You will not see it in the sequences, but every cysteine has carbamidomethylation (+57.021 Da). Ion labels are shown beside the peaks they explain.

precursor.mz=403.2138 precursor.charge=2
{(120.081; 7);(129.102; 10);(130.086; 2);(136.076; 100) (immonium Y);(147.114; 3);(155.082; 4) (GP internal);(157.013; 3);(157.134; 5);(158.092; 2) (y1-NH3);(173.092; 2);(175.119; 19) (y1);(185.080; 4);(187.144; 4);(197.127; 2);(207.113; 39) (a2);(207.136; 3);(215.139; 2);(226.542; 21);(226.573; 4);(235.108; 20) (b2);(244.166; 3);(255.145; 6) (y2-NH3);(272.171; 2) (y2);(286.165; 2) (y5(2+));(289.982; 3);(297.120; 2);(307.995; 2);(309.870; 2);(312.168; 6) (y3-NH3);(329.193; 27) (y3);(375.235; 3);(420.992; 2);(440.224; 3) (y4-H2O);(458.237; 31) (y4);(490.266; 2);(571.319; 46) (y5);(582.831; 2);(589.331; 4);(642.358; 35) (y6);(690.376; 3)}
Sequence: YAIEGPR
Conf.: 0.99
Modified residues: none | Theoretical neutral mass: 804.4130 Da | Measured neutral mass: 804.413 Da | Order not shown by the fragments: none

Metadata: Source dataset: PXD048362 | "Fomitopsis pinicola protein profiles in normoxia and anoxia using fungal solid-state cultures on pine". The material is from Fomitopsis pinicola. The sample was digested using trypsin. Spectra from Orbitrap Exploris 480.